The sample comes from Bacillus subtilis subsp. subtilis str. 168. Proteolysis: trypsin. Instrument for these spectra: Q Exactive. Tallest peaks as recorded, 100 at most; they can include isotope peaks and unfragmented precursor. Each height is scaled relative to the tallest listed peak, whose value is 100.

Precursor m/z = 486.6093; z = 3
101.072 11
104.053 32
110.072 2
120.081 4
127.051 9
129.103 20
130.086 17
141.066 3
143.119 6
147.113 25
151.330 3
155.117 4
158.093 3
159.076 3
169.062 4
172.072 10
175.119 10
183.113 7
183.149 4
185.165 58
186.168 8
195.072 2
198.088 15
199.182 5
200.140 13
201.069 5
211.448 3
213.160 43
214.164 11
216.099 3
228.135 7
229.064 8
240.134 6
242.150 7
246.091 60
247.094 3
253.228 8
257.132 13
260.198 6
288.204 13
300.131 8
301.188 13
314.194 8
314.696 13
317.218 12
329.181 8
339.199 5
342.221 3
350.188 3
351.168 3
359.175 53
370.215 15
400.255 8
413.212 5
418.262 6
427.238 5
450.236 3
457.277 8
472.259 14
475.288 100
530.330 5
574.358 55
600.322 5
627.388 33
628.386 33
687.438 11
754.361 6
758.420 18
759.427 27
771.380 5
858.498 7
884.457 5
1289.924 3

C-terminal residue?
K, lysine.

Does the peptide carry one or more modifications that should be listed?
Modifications to report: none.

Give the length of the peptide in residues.
14 residues long.

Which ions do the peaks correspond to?
mz,ion
101.07,imm Q
104.05,imm M
129.10,y1-H2O
130.09,y1-NH3
141.07,internal GT-H2O
147.11,y1
159.08,internal GT
172.07,internal GN
185.17,internal LV-CO
186.17,internal LV-CO M+1
198.09,internal GTG-H2O
200.14,internal NI-CO
213.16,internal LV
214.16,internal LV M+1
216.10,internal GTG
228.14,internal NI
229.06,b2-NH3
242.15,internal IQ
246.09,b2
247.09,b2 M+1
260.20,y2
300.13,internal QGN
317.22,y3
329.18,internal GTGL
359.18,b3
400.26,y4-H2O
413.21,internal IQGN
418.26,y4
457.28,y5-H2O
472.26,b4
475.29,y5
574.36,y6
600.32,b5
687.44,y7
754.36,b7-NH3
771.38,b7
858.50,y9
884.46,b8

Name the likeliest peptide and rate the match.
MNIIQGNLVGTGLK
How sure: 99%
Other candidates: nothing close

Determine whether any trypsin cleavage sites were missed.
The peptide contains none.

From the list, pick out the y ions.
y1, y2, y3, y4, y5, y6, y7 and y9.